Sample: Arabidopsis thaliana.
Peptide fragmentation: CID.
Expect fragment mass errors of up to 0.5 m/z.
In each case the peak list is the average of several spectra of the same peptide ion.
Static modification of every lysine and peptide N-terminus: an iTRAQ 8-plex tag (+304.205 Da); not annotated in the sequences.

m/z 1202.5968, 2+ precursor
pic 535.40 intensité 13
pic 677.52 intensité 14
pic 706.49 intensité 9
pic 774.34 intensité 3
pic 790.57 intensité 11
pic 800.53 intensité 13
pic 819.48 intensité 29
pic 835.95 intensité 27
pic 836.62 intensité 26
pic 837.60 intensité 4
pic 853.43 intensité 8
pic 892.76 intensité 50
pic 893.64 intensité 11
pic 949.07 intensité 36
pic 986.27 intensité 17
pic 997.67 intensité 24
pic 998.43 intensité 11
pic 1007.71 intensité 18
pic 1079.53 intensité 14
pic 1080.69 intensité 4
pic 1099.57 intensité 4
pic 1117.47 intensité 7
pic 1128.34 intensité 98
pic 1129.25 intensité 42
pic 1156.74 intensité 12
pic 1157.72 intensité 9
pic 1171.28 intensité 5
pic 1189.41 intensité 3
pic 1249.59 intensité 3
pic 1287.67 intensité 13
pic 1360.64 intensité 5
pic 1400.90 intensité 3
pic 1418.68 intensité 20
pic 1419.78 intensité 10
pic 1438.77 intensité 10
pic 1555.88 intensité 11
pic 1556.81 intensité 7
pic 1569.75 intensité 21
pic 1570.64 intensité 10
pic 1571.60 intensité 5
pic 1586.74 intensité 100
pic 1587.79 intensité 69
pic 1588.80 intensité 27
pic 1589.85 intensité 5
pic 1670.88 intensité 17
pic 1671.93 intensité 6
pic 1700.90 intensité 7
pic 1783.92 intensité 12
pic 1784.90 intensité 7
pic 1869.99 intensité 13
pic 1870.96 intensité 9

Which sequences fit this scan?
TEGLIPLQMMHDIIDNEM
Estimated confidence: 99%

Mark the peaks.
1586.74 y(13), 1128.34 b(17)^2, 1587.79 y(13) iso1, 892.76 b(13)^2, 949.07 b(14)^2, 835.95 b(12)^2, 1569.75 y(13)-17, 1418.68 b(10), 986.27 y(8), 1670.88 b(12), 677.52 a(4), 1287.67 b(9), 1869.99 y(16), 800.53 b(5)-18, 535.40 b(2), 1156.74 b(8), 1783.92 b(13), 790.57 a(5), 1555.88 b(11), 1419.78 b(10) iso1, 1570.64 y(13)-17 iso1, 1157.72 b(8) iso1, 1870.96 y(16) iso1, 1117.47 y(9), 1784.90 b(13) iso1, 1556.81 b(11) iso1, 1671.93 b(12) iso1, 1099.57 y(9)-18, 1400.90 b(10)-18

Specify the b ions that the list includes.
b2, b8, b9, b10, b11, b12, b13, b14 and b17.

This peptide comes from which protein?
Thioredoxin-like protein CITRX, chloroplastic (CITRX, Q9M7X9), residues 166 to 183.